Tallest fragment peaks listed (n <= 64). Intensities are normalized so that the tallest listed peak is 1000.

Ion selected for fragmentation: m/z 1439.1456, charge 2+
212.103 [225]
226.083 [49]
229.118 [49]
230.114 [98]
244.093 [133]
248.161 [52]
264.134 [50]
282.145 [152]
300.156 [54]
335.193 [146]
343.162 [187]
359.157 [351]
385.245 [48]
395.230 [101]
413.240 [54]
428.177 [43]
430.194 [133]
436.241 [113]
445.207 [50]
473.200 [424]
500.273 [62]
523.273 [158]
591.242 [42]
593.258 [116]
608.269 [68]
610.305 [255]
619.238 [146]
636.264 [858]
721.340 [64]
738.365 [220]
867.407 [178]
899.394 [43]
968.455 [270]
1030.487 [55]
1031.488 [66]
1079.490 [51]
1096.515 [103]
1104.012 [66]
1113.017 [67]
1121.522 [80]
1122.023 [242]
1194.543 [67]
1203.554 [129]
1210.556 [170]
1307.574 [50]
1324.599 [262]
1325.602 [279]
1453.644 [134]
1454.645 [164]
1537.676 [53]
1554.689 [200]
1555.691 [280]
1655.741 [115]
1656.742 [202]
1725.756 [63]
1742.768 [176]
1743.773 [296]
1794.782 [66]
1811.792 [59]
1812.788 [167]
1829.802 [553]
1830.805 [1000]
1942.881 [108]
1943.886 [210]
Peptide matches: {"(ac)-SVEN(deam)YPTTISSTTENNQTEQSSTSTK": 0.99}
Modified residues: acetylation on the N-terminus and deamidation on N4
Precursor error: +2.9 ppm
Bond coverage: 19 of 25
Peak identities: 212.103: int. QT-H2O; 226.083: int. EN-H2O; 229.118: b2; 230.114: int. QT; 244.093: int. EN; 248.161: y2; 282.145: int. PTT-H2O; 300.156: int. PTT; 335.193: y3; 359.157: int. QTE; 413.240: int. PTTI; 436.241: y4; 473.200: int. NQTE; 500.273: int. PTTIS; 523.273: y5; 610.305: y6; 721.340: y7-NH3; 738.365: y7; 867.407: y8; 968.455: y9; 1079.490: y10-NH3; 1096.515: y10; 1113.017: y21-NH3++; 1121.522: y21++; 1194.543: y22-NH3++; 1210.556: y11; 1307.574: y12-NH3; 1324.599: y12; 1325.602: y12 M+1; 1453.644: y13; 1454.645: y13 M+1; 1537.676: y14-NH3; 1554.689: y14; 1555.691: y14 M+1; 1655.741: y15; 1656.742: y15 M+1; 1725.756: y16-NH3; 1742.768: y16; 1743.773: y16 M+1; 1811.792: y17-H2O; 1812.788: y17-NH3; 1829.802: y17; 1830.805: y17 M+1; 1942.881: y18; 1943.886: y18 M+1

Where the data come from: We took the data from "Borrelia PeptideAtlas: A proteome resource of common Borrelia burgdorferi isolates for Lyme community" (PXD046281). This sample is of Borreliella burgdorferi origin. The sample: run type: fraction series; strain: B31-5A4; extract: total proteome, high pH reversed-phase fractionation; fraction: fraction 7.